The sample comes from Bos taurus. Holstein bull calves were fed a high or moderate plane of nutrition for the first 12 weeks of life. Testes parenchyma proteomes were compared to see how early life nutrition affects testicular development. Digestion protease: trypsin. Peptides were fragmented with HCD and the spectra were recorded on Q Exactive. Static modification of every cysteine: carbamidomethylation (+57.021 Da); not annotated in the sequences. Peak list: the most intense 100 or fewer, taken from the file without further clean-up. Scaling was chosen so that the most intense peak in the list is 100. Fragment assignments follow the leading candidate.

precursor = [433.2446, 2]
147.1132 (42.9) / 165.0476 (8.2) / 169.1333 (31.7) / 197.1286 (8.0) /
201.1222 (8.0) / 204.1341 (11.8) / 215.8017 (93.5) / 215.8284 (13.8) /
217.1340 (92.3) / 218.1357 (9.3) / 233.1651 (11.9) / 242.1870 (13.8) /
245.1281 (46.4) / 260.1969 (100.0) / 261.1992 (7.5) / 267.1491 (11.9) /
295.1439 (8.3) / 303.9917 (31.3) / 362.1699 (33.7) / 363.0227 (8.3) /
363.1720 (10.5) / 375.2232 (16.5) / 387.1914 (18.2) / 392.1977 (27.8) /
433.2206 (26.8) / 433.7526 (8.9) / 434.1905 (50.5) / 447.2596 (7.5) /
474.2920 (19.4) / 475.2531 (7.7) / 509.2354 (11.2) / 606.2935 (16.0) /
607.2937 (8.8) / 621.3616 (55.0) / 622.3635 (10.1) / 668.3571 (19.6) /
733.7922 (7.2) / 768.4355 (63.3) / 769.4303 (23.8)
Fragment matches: {"260.1969": "y2", "217.1340": "a2", "768.4355": "y6", "621.3616": "y5", "245.1281": "b2", "147.1132": "y1", "362.1699": "int. FVD", "392.1977": "b3", "474.2920": "y4", "375.2232": "y3", "606.2935": "b5", "242.1870": "y2-H2O", "267.1491": "int. FF-CO", "363.1720": "int. FVD iso1", "622.3635": "y5 iso1", "218.1357": "a2 iso1", "607.2937": "b5 iso1", "295.1439": "int. FF", "475.2531": "int. FVDL", "261.1992": "y2 iso1"}
Proposed peptide: PFFVDLK (confident, 99%)
Molecular formula: C44H64N8O10
Mass error: +0.1 ppm
Residues the ladder does not order: none